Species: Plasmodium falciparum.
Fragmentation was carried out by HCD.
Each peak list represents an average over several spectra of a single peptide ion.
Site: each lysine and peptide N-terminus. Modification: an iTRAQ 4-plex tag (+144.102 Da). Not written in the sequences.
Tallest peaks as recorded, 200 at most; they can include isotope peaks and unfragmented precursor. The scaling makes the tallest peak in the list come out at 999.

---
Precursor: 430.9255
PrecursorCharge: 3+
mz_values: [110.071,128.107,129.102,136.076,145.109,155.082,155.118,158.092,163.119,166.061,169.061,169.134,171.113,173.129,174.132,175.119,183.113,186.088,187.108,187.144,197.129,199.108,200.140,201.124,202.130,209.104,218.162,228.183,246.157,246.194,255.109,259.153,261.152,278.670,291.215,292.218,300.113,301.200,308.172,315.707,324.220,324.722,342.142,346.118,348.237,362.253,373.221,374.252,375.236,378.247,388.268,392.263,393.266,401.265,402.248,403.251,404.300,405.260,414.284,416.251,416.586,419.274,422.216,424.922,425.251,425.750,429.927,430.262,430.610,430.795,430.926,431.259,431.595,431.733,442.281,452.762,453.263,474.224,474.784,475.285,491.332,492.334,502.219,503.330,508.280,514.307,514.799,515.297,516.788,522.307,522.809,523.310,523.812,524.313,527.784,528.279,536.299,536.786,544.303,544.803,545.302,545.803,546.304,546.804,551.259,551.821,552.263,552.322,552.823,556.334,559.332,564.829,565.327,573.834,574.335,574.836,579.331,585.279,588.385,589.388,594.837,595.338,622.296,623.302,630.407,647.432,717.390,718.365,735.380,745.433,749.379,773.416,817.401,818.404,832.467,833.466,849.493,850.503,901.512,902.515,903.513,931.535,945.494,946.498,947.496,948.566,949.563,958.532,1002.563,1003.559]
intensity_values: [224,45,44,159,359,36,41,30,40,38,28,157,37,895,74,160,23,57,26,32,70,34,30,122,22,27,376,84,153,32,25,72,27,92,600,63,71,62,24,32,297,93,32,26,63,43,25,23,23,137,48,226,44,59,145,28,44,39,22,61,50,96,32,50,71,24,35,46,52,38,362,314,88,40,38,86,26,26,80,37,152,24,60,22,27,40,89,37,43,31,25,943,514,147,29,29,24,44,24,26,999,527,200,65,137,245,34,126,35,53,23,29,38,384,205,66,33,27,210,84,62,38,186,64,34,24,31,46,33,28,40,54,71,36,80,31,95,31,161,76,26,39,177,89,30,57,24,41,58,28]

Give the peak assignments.
523.31 y8++, 291.22 y1+, 523.81 y8++ iso1, 218.16 a1+, 430.93 prec+++, 145.11 tag ion, 431.26 prec+++ iso1, 324.22 y4++, 392.26 y2+, 246.16 b1+, 491.33 y3+, 524.31 y8++ iso2, 849.49 y6+, 324.72 y4++ iso1, 514.80 y8-NH3++, 431.60 prec+++ iso2, 832.47 y6-NH3+, 474.78 y7++, 425.25 y6++, 292.22 y1+ iso1, 948.57 y7+, 424.92 prec-H2O+++, 393.27 y2+ iso1, 514.31 y8-H2O++, 931.54 y7-NH3+, 442.28 b3+, 475.29 y7++ iso1, 515.30 y8-NH3++ iso1, 630.41 y4-NH3+, 315.71 y4-NH3++, 850.50 y6+ iso1, 833.47 y6-NH3+ iso1, 745.43 y5-NH3+, 373.22 y5-NH3++, 425.75 y6++ iso1, 949.56 y7+ iso1, 492.33 y3+ iso1, 647.43 y4+, 374.25 y2-H2O+, 375.24 y2-NH3+, 414.28 a3+

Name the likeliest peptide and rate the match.
TPVSDRVTK
Probability correct: 99%
Competing matches: -

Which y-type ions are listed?
y1, y2, y3, y4, y6, y7 and y8.

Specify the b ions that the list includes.
b1 and b3.

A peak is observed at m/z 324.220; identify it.
For m/z 324.220, the assignment is y4++: the last 4 residues (RVTK), charge 2+.